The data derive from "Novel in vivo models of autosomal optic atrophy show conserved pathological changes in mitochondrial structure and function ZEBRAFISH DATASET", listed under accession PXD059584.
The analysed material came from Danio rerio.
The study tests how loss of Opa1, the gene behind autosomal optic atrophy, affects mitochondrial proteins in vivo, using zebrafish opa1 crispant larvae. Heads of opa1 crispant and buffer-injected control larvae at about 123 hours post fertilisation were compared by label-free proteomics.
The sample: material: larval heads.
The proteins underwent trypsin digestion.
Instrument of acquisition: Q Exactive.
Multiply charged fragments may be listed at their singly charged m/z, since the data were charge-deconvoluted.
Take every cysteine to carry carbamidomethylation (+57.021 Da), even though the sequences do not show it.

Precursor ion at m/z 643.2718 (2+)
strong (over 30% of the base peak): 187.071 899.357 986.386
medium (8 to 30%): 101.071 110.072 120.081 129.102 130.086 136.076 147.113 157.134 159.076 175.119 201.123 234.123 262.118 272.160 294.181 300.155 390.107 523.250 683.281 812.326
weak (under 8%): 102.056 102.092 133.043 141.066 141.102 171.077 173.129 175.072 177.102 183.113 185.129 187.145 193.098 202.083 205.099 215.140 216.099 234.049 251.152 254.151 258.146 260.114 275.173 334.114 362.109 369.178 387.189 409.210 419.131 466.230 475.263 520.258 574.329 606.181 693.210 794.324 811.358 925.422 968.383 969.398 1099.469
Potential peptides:
1) DAISSECGGDFK [favoured]
2) DALSSECGGDFK [outside chance]
Leucine and isoleucine cannot be told apart here.
Measured neutral mass: 1284.529 Da
Fragment matches, assuming the first: 147.113 (y1 +K) | 294.181 (y2 +F) | 409.210 (y3 +D) | 466.230 (y4 +G) | 523.250 (y5 +G) | 683.281 (y6 +C) | 812.326 (y7 +E) | 899.357 (y8 +S) | 986.386 (y9 +S) | 1099.469 (y10 +I) | 187.071 (b2 +DA) | 300.155 (b3 +I) | 387.189 (b4 +S) | 129.102 (y1-H2O) | 130.086 (y1-NH3) | 794.324 (y7-H2O) | 968.383 (y9-H2O) | 369.178 (b4-H2O) | 159.076 (a2) | 272.160 (a3) | 157.134 (internal-AI-CO) | 173.129 (internal-IS-CO) | 175.072 (internal-SS) | 183.113 (internal-IS-H2O) | 185.129 (internal-AI) | 201.123 (internal-IS) | 390.107 (internal-CGGD) | 102.056 (imm E) | 120.081 (imm F) | 133.043 (imm C(cam))